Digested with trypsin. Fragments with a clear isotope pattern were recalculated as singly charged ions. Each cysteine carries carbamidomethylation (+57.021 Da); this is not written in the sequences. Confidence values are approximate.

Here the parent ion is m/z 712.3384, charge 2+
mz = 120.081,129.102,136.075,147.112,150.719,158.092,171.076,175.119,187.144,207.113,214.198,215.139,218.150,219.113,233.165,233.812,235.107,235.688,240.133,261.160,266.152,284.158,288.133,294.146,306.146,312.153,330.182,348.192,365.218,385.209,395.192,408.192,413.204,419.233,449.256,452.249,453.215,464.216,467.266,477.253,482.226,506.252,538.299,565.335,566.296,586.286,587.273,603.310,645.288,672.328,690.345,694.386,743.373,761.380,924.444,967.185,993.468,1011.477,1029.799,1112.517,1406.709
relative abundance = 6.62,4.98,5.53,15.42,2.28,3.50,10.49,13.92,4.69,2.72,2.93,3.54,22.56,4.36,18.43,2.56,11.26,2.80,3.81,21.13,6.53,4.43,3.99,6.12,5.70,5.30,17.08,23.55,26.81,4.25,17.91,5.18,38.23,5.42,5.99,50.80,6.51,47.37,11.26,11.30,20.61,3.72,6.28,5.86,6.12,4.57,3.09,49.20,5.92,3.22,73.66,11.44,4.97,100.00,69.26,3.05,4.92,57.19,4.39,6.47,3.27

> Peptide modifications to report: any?
Yes, the peptide has cyclisation to pyroglutamate on the N-terminus.

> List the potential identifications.
1. (pyro)-QSLTSYASPTTER, probability 99%

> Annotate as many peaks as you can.
761.380 = y(7), 690.345 = y(6), 924.444 = y(8), 1011.477 = y(9), 603.310 = y(5), 413.204 = b(4), 482.226 = b(5)-H2O, 395.192 = b(4)-H2O, 175.119 = y(1), 235.107 = internal-YA, 171.076 = a(2), 1112.517 = y(10), 294.146 = b(3)-H2O, 645.288 = b(6)-H2O, 136.075 = Imm-Y, 312.153 = b(3), 743.373 = y(7)-H2O, 993.468 = y(9)-H2O, 187.144 = internal-LT-CO, 586.286 = y(5)-NH3, 284.158 = a(3), 385.209 = a(4), 215.139 = internal-LT, 158.092 = y(1)-NH3, 672.328 = y(6)-H2O, 207.113 = internal-YA-CO

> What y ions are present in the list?
y1, y5, y6, y7, y8, y9 and y10.

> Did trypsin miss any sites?
None present.

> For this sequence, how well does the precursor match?
We calculate m/z 712.3386, so the error is -0.3 ppm.